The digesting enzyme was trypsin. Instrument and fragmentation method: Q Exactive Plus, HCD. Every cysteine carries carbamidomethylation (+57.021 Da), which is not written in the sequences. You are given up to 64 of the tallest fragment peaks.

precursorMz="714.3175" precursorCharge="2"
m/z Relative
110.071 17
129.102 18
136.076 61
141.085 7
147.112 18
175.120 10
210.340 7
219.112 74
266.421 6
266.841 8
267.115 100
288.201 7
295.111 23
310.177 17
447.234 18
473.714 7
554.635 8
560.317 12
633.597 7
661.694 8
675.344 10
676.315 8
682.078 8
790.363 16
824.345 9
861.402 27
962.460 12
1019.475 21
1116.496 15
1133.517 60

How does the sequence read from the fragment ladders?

Precursor record: m/z 714.3175 | charge 2+ | neutral mass 1426.620 Da.

y ions in order from the C-terminus, measured from water plus a proton (19.018):
y1 147.112: +128.094 = K
y2 310.177: +163.065 = Y
y3 447.234: +137.057 = H
y4 560.317: +113.083 = L/I
y5 675.344: +115.027 = D
y6 790.363: +115.019 = D
y7 861.402: +71.039 = A
y8 962.460: +101.058 = T
y9 1019.475: +57.015 = G
y10 1133.517: +114.042 = N
Interval from the last y ion to the full peptide (MH+): 294.11 = a gap consistent with F + M(+15.99), or M + Y

So far the sequence reads <gap 294.11>NGTADDLHYK, with masses in place of the unread parts. Leu and Ile weigh the same, so both are written L.

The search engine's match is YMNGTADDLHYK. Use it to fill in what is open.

The gap of 294.11 is YM, calculated 294.104.
Peptide mass: 1426.619 Da (calculated).

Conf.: confident
Marked peaks: Imm-H 110.071; y1-H2O 129.102; Imm-Y 136.076; y1 147.112; a2 267.115; b2 295.111; y2 310.177; y3 447.234; y4 560.317; y5 675.344; y6 790.363; y7 861.402; y8 962.460; y9 1019.475; y10-NH3 1116.496; y10 1133.517